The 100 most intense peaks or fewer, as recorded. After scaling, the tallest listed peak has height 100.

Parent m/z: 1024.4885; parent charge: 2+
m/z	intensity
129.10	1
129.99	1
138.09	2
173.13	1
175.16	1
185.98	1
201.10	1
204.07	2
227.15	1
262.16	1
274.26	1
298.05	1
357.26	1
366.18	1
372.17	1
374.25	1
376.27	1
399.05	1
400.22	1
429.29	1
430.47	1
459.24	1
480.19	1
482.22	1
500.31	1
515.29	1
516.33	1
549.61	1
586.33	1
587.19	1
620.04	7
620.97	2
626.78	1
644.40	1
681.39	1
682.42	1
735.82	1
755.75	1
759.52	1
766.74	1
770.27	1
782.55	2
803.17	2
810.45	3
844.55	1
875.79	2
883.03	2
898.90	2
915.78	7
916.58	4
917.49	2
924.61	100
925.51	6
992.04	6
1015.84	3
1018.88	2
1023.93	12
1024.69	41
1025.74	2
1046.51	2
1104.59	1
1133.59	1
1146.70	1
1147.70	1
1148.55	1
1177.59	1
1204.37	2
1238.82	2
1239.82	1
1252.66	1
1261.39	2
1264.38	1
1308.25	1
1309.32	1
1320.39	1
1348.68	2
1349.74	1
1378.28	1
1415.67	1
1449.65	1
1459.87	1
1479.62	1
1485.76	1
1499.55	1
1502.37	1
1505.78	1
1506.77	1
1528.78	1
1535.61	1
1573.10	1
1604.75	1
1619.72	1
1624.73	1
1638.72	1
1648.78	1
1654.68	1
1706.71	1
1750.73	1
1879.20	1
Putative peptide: VTPPCTTSNTTTEAQGINGR
Match probability: 99%
PTMs: none | Molecular formula: C82H138N26O33S | Intensity explained: 40% | Species: Mus musculus | Measured neutral mass: 2046.962 Da
Assignments:
875.79 y17++
924.61 y18++
1046.51 y10+
1204.37 b12+
1261.39 y12+

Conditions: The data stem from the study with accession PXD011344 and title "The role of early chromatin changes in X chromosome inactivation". Source organism: Mus musculus. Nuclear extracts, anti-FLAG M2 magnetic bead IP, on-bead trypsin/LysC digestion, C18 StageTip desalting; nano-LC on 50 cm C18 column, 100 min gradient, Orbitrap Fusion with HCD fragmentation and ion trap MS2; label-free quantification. Experimental condition: strain: TX1072 female embryonic stem cell line or derived clone; material: embryonic stem cell nuclear extract; extract: anti-FLAG immunoprecipitation, on-bead digest. The protease here was trypsin. MS2 spectra: HCD, acquired on Orbitrap Fusion. Low-resolution MS/MS; allow 0.5 m/z on fragment masses.